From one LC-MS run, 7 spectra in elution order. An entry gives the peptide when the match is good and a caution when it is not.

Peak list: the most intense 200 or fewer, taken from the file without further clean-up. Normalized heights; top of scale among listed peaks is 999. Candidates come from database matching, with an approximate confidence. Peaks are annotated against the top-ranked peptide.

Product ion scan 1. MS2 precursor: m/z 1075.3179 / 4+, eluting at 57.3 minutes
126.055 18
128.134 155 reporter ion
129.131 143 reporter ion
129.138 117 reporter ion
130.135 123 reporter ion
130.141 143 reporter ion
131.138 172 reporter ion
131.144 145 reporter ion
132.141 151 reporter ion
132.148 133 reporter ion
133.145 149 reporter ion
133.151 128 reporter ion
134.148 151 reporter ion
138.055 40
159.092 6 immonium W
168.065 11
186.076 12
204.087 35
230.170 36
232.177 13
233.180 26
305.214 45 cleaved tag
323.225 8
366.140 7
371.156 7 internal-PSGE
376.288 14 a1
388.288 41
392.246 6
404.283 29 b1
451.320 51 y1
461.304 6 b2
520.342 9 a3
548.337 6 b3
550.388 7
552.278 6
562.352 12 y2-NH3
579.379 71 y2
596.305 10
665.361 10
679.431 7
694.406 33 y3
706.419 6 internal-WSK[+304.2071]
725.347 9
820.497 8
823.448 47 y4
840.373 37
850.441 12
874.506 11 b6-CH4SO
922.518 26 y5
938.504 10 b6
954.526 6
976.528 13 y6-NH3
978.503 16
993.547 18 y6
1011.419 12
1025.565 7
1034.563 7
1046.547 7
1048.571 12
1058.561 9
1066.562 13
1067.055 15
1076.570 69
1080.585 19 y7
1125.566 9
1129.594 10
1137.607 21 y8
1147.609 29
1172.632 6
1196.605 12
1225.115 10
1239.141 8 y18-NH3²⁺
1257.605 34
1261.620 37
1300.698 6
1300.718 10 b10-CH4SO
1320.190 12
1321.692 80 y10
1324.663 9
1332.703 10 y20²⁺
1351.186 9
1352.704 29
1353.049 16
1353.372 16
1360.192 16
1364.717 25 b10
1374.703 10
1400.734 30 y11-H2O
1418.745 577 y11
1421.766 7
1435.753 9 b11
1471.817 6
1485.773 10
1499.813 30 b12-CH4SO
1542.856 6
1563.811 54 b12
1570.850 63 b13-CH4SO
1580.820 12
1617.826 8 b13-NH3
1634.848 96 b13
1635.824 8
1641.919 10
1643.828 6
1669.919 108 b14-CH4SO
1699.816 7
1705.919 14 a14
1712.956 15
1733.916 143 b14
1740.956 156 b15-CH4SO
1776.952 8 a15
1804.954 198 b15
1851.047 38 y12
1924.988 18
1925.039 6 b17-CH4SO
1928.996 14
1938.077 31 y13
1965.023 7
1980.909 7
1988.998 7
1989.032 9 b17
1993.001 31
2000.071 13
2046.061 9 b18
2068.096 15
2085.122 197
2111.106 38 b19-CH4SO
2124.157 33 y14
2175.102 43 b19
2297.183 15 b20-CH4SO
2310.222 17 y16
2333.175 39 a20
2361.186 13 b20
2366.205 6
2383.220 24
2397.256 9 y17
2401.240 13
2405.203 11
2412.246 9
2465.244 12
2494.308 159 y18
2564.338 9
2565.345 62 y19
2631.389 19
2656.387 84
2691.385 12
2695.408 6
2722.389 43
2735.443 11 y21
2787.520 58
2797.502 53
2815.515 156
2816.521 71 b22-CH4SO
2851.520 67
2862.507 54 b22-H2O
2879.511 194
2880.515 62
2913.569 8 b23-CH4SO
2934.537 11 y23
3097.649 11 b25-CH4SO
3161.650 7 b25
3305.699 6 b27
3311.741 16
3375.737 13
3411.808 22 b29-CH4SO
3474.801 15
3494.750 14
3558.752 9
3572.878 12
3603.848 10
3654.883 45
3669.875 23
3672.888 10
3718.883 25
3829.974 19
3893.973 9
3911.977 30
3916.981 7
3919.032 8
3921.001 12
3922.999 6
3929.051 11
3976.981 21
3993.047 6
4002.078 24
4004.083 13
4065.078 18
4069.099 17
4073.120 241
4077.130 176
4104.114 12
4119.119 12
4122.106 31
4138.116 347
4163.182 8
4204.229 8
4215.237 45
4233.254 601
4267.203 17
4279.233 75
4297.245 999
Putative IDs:
1) [+304.2071]-VGSSM[+15.9949]RPSLEAQAVAPSGEWSK[+304.2071]PPSGSAVEDQK[+304.2071], probability 0.99
Cleavages seen: 26 of 32
Species: Rattus norvegicus

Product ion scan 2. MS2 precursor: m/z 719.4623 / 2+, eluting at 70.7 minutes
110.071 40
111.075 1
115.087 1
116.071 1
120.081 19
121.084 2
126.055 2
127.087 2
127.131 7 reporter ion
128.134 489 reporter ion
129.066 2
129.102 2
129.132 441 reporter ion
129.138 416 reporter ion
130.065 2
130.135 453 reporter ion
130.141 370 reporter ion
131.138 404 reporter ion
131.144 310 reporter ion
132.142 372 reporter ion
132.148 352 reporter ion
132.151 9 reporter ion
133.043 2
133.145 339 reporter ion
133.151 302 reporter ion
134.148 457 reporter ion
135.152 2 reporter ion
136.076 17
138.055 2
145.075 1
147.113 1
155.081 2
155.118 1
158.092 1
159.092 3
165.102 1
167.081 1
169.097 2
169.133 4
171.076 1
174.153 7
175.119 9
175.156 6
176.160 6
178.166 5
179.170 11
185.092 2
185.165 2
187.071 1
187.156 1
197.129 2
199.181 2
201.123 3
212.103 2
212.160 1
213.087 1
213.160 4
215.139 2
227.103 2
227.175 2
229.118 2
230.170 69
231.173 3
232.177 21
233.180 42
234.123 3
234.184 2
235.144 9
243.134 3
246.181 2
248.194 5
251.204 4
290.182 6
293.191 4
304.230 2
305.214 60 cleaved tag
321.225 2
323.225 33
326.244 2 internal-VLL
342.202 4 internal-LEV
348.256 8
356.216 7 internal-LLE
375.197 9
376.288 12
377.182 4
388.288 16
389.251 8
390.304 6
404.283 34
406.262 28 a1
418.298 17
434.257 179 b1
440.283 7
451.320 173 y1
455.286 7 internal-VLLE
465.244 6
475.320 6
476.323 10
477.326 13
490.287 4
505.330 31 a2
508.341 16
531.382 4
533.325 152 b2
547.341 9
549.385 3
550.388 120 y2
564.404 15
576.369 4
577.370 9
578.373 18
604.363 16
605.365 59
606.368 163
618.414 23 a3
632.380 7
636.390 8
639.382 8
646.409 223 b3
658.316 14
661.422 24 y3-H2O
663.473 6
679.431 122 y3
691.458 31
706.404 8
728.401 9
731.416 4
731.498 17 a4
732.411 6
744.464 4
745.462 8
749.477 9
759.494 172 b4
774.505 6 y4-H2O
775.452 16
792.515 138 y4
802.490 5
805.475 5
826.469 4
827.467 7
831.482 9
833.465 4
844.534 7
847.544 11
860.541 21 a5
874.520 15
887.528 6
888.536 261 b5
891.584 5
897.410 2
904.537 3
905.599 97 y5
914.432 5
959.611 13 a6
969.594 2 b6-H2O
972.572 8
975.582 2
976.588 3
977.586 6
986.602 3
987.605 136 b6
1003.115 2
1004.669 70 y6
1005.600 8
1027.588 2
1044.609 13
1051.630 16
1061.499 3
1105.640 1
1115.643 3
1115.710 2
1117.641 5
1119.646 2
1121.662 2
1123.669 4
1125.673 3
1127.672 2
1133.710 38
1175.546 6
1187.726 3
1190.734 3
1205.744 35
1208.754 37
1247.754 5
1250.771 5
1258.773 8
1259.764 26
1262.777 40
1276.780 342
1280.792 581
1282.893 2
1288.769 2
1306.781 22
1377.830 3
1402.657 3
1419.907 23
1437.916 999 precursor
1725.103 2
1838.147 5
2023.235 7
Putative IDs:
1) [+304.2071]-EVLLEVK[+304.2071], probability 0.90
Cleavages seen: 6 of 6

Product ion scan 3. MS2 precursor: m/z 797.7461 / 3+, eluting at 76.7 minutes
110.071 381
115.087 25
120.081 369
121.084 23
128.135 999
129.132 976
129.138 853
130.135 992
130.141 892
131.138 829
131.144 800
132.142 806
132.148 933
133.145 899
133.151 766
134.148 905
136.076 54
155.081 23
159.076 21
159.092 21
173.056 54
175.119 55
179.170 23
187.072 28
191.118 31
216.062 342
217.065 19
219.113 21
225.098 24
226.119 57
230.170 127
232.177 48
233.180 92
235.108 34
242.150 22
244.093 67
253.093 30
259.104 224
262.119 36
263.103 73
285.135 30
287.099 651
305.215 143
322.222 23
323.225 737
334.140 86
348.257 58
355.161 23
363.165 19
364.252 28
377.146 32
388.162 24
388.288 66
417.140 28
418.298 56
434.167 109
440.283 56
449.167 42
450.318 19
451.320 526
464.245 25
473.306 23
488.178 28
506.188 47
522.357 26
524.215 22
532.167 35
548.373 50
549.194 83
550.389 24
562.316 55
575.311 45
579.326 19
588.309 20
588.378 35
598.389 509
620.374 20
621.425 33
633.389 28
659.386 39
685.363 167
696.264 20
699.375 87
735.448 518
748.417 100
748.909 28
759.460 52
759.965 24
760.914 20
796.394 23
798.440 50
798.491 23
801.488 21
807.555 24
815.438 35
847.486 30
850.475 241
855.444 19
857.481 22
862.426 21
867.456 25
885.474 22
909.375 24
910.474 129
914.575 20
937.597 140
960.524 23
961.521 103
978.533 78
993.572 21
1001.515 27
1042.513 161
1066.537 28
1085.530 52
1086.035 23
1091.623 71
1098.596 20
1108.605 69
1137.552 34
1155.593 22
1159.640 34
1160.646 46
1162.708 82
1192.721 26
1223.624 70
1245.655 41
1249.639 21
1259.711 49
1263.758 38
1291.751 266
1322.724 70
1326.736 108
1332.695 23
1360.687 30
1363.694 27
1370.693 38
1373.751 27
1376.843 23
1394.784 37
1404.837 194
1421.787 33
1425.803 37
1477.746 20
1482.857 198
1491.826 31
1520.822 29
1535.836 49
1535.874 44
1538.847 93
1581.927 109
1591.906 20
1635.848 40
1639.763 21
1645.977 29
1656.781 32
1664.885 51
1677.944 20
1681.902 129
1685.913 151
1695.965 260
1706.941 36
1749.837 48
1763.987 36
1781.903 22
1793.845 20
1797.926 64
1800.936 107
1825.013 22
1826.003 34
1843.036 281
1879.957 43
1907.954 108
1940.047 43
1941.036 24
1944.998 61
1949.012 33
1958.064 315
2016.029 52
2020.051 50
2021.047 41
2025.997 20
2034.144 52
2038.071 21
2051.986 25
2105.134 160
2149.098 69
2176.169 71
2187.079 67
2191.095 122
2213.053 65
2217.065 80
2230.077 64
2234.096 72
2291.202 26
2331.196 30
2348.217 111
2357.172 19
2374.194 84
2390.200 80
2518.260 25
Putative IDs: none found

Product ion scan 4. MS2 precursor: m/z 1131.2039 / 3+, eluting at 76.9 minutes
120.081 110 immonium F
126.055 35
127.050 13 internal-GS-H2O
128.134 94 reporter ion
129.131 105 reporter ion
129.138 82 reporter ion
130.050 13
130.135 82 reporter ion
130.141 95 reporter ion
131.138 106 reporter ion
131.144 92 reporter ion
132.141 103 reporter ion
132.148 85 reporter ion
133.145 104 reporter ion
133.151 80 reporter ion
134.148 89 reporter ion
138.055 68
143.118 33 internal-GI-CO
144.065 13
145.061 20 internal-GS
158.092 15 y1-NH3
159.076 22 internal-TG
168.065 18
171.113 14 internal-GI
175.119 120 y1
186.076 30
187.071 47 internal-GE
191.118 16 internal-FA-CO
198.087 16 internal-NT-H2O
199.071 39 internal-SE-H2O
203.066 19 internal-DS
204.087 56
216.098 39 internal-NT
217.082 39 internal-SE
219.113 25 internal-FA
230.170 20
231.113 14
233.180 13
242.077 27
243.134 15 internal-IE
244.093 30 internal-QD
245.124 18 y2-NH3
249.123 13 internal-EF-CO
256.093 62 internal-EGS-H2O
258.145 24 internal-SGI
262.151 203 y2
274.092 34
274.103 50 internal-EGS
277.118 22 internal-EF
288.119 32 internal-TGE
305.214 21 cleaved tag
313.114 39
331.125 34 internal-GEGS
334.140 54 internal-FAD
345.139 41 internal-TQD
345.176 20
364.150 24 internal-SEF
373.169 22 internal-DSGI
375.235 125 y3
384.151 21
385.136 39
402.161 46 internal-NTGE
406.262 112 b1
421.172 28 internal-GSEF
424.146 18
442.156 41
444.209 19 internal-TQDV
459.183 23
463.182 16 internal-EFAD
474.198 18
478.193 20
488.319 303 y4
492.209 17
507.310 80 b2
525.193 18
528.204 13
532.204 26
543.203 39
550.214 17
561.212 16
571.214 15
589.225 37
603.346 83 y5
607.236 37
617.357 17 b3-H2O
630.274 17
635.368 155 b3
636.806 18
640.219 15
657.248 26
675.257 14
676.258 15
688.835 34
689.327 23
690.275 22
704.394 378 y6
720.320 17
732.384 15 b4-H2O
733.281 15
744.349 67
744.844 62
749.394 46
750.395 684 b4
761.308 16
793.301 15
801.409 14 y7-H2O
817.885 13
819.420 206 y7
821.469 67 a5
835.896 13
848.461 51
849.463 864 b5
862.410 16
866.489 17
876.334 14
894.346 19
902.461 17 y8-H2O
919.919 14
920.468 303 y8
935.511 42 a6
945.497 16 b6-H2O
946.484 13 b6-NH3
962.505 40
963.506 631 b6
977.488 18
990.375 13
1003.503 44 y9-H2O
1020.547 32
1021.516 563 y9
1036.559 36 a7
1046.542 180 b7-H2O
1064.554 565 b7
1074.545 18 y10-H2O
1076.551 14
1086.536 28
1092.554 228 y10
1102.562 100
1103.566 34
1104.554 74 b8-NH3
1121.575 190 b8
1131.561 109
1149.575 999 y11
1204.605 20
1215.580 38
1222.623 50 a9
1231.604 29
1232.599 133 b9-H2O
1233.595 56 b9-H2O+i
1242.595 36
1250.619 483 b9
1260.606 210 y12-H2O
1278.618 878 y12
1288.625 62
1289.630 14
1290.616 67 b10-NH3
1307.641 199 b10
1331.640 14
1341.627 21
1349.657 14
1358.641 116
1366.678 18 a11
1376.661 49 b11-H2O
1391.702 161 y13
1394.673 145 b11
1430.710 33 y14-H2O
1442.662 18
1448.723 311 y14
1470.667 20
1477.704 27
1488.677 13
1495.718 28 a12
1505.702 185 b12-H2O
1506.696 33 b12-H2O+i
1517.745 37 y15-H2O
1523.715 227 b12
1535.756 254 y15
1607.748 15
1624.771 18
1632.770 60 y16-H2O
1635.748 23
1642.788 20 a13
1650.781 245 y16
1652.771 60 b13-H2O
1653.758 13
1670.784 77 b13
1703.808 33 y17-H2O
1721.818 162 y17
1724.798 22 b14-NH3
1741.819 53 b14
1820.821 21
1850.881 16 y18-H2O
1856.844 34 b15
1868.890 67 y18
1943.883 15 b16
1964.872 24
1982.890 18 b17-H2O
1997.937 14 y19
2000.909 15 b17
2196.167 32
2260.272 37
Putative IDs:
1) [+304.2071]-TTQDVNTGEGSEFADSGIEGATTDTDLLSR, probability 0.99
Cleavages seen: 29 of 29
Species: Rattus norvegicus

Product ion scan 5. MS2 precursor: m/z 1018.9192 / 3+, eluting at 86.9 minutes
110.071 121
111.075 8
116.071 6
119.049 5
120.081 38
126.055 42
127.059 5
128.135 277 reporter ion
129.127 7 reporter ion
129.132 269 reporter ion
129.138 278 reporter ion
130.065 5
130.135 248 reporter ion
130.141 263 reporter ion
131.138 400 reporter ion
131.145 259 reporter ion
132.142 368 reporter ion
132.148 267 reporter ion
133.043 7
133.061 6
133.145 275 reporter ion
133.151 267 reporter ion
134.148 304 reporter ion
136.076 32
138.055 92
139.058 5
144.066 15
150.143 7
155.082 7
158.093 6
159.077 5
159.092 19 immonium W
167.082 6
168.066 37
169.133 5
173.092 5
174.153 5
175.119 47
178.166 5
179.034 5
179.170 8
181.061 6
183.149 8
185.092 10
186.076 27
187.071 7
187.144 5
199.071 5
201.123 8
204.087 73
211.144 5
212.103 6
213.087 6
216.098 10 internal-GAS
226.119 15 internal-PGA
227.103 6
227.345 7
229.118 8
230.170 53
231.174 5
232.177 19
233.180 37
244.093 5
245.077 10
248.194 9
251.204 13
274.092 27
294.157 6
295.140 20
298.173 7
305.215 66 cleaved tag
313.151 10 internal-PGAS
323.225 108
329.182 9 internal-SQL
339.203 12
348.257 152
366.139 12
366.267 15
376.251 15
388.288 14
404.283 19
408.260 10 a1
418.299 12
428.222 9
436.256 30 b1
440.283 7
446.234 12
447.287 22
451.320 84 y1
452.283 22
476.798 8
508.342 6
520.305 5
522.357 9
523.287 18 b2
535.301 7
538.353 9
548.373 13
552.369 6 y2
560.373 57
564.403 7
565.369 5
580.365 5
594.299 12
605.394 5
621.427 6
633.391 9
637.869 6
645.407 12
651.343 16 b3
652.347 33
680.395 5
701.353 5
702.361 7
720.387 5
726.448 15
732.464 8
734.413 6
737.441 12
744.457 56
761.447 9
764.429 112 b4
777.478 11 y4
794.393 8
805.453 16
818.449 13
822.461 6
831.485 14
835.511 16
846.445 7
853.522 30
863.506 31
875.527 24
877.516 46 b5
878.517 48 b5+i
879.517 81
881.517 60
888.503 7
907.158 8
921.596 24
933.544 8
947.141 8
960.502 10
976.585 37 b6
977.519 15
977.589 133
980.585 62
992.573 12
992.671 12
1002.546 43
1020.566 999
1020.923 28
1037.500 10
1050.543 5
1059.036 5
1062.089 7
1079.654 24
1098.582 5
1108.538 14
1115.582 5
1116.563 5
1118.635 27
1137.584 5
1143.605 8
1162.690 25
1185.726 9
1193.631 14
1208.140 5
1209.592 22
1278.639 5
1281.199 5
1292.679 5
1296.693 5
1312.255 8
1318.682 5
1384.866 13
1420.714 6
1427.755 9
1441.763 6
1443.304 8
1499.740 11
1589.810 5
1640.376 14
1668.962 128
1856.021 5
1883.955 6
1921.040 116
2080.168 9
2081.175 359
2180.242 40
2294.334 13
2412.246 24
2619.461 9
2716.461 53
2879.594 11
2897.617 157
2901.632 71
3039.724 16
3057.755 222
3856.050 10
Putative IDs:
1) [+304.2071]-MSQLLVPGASVPSPLRPWGPQTK[+304.2071], probability 0.90
Cleavages seen: 9 of 22
Species: Rattus norvegicus

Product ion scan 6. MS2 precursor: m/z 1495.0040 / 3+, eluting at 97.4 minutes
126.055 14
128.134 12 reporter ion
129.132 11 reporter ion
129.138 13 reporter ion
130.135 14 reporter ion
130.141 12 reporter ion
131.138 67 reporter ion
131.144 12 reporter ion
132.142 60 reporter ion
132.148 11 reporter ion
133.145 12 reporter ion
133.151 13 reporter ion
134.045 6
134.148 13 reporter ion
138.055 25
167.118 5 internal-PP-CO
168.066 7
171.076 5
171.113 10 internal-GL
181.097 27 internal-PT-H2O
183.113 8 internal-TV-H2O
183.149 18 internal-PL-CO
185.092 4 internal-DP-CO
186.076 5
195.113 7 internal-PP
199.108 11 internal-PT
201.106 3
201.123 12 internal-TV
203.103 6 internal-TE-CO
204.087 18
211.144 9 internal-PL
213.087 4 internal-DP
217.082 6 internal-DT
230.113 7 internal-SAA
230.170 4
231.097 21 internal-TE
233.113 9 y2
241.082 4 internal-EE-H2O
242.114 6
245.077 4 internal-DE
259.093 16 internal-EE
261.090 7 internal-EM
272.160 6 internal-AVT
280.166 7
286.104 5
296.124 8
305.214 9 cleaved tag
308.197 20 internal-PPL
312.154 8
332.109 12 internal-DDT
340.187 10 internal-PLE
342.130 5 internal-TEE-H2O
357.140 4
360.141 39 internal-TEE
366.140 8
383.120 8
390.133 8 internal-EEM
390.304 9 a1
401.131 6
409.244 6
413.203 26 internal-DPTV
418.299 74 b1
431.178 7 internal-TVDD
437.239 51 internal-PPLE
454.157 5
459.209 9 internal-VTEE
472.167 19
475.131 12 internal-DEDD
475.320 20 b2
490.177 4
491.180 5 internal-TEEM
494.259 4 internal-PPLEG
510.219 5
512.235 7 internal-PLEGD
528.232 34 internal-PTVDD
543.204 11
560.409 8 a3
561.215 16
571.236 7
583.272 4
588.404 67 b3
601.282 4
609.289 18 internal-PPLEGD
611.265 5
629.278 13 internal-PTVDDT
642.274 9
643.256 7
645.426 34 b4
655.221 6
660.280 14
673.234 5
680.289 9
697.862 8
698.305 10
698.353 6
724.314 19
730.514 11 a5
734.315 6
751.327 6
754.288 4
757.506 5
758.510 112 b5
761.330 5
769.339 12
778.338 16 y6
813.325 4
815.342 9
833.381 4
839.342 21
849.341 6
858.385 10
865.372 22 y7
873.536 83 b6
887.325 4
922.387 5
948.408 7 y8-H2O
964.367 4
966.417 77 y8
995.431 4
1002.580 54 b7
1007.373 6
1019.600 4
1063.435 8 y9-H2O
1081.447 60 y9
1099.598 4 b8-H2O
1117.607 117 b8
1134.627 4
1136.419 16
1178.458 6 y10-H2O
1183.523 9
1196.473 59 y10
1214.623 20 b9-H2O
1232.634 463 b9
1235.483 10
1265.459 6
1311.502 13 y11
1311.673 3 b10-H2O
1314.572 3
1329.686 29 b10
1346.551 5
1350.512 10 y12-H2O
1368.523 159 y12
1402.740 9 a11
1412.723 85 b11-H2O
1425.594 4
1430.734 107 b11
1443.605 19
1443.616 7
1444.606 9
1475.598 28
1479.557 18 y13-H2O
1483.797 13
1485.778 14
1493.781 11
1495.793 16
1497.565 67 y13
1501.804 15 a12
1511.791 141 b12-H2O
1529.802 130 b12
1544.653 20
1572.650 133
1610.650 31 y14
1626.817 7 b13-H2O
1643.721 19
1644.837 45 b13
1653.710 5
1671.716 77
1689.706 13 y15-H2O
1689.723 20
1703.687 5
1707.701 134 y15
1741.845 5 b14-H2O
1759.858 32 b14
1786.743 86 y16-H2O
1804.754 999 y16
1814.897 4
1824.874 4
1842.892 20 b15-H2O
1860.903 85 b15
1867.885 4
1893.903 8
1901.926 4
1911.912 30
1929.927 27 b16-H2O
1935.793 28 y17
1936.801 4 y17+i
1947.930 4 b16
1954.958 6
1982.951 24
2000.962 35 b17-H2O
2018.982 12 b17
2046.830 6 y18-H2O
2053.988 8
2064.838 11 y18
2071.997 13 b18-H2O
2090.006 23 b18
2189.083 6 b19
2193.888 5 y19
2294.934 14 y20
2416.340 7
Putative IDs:
1) [+304.2071]-LGLGIDEDDPTVDDTSAAVTEEMPPLEGDDDTSRMEEVD, probability 0.99
Cleavages seen: 34 of 38

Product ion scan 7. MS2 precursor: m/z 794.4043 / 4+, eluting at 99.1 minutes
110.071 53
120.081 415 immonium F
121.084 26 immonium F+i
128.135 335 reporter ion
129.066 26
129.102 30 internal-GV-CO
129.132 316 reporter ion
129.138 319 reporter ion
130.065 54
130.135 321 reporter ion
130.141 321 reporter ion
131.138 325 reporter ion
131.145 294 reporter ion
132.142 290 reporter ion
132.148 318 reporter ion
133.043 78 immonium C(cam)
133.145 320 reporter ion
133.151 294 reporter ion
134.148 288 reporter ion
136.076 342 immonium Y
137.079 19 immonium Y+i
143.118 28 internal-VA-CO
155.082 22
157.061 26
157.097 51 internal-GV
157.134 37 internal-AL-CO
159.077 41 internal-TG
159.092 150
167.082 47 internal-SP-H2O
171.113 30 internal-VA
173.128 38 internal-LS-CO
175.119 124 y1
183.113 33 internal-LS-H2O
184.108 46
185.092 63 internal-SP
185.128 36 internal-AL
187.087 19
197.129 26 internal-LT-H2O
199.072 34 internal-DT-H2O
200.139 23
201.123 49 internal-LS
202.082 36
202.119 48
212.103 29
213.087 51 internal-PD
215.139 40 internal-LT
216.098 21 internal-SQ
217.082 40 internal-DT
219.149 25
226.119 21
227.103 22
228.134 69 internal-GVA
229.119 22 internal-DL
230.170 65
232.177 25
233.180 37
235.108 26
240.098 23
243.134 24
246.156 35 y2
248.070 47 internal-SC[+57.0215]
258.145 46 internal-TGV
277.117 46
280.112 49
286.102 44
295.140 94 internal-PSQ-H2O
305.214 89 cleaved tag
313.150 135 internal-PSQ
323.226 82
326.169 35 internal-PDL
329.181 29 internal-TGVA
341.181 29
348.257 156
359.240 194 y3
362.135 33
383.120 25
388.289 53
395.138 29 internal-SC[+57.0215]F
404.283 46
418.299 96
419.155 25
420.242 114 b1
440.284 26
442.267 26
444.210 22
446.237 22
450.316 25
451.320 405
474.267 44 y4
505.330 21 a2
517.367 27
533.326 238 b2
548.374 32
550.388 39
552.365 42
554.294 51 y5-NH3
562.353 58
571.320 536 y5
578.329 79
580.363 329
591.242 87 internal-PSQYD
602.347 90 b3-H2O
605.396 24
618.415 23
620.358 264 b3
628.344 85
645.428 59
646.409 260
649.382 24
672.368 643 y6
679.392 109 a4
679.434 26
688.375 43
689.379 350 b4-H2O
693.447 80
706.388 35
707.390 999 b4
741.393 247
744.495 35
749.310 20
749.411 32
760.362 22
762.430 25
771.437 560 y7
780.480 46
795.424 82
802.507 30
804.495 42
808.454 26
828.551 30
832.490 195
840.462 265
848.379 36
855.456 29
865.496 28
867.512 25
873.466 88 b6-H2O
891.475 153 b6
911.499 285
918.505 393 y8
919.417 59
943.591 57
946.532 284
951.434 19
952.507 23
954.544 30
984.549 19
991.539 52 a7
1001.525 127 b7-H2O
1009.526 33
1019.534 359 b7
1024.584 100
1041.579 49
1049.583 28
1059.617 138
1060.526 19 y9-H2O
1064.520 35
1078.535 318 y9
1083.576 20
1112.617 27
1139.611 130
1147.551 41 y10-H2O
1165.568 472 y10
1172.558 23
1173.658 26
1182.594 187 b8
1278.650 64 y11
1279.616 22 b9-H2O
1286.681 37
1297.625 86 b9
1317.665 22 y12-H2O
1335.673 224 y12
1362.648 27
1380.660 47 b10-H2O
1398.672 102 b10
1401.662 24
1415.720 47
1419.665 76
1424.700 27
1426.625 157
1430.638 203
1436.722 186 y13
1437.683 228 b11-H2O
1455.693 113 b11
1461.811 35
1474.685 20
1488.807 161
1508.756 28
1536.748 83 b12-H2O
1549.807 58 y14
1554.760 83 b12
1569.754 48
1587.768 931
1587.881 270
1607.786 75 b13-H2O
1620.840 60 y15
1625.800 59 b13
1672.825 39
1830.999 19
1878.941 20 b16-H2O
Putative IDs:
1) [+304.2071]-DLSSPSQYDTGVALTGLSC[+57.0215]FVTPDLAR, probability 0.99
Cleavages seen: 25 of 26
Species: Rattus norvegicus

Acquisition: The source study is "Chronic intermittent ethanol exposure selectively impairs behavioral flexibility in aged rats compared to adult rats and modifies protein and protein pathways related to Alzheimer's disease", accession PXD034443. Sample: Rattus norvegicus. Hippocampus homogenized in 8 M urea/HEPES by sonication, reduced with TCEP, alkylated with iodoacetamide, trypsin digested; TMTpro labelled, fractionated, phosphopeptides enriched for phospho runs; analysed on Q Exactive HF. The protein sample was treated with trypsin for digestion. Instrument for these spectra: Q Exactive HF.